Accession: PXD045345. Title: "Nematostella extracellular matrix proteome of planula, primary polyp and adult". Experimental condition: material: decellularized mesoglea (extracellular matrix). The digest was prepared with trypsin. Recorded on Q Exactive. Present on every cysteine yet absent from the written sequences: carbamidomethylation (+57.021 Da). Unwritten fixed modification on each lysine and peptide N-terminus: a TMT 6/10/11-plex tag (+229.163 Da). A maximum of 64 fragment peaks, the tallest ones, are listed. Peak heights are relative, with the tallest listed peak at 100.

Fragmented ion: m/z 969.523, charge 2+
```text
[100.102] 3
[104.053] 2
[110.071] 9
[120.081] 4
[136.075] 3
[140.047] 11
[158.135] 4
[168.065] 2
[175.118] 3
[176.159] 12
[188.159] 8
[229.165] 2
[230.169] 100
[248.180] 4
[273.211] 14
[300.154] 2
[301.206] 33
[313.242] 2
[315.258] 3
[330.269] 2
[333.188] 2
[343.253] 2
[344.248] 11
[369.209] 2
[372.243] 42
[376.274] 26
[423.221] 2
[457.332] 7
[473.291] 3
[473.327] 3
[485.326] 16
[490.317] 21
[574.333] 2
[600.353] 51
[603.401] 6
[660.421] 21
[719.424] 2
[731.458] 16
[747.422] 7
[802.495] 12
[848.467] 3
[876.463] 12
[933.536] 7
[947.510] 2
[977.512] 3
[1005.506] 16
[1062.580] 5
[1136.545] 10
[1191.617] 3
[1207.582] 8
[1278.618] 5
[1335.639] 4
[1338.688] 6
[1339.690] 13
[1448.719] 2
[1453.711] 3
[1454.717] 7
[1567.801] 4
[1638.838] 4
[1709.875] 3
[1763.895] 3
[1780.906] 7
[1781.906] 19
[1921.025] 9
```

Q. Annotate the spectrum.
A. cleaved tag = 230.169 | b4 = 600.353 | b2 = 372.243 | b1 = 301.206 | y1 = 376.274 | y4 = 660.421 | y2 = 490.317 | y5 = 731.458 | b3 = 485.326 | b7 = 1005.506 | a1 = 273.211 | y6 = 802.495 | b6 = 876.463 | a2 = 344.248 | b8 = 1136.545 | b9 = 1207.582 | a3 = 457.332 | b5 = 747.422 | y7 = 933.536 | y10 = 1338.688 | y3 = 603.401 | y8 = 1062.580 | b10 = 1278.618 | Imm-F = 120.081 | b11 = 1335.639 | y9 = 1191.617 | y11 = 1453.711 | a7 = 977.512 | a6 = 848.467 | y2-NH3 = 473.291 | a5 = 719.424 | Imm-M = 104.053 | int AID = 300.154 | b12 = 1448.719

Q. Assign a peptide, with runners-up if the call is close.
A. AAIDFEEMAAGLNK, firm

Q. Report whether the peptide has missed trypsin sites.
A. None.

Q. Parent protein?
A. Signal recognition particle 54 kDa protein (NEMVEDRAFT_v1g238119, A7RGP5), residues 58 to 71.

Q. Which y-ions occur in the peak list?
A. y1, y2, y3, y4, y5, y6, y7, y8, y9, y10 and y11.